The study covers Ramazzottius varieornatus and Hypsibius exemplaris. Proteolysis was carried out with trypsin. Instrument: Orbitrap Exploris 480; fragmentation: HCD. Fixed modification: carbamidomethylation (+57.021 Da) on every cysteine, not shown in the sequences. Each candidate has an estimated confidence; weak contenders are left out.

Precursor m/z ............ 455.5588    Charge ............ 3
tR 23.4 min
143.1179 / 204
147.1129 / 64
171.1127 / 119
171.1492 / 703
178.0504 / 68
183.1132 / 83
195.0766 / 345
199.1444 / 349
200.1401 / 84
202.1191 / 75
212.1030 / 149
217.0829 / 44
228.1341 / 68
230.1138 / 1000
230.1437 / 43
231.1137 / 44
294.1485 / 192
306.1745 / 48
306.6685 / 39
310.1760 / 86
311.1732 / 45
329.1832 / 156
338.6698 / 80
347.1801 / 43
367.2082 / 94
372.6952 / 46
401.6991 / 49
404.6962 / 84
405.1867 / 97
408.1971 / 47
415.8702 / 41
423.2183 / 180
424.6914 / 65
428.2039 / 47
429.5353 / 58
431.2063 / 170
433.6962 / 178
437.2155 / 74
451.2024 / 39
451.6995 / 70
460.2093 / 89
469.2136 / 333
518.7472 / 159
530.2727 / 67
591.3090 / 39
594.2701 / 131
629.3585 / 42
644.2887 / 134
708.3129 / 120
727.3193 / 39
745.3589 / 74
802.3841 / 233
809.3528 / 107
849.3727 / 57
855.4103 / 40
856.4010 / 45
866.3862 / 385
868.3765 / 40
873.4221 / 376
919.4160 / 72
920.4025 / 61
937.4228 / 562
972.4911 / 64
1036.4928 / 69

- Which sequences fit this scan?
  1) TQVVAGTNYHM[Oxidation]K (prob. 0.99)

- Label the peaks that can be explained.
  230.1138: b2+
171.1492: VV-CO internal
937.4228: y8+
866.3862: y7+
873.4221: y8-CH4SO+
199.1444: VV internal
469.2136: y8++
802.3841: y7-CH4SO+
143.1179: VA-CO internal
294.1485: y2+
433.6962: y7++
431.2063: y3+
518.7472: y9++
329.1832: b3+
212.1030: b2-H2O+
594.2701: y4+
708.3129: y5+
171.1127: VA internal
809.3528: y6+
405.1867: y6++
367.2082: y3-CH4SO+
460.2093: y8-H2O++
200.1401: QV-CO internal
202.1191: a2+
745.3589: y6-CH4SO+
437.2155: y8-CH4SO++
919.4160: y8-H2O+
1036.4928: y9+
228.1341: QV internal
530.2727: y4-CH4SO+
424.6914: y7-H2O++
147.1129: y1+
972.4911: y9-CH4SO+
920.4025: y8-NH3+
401.6991: y7-CH4SO++
311.1732: b3-H2O+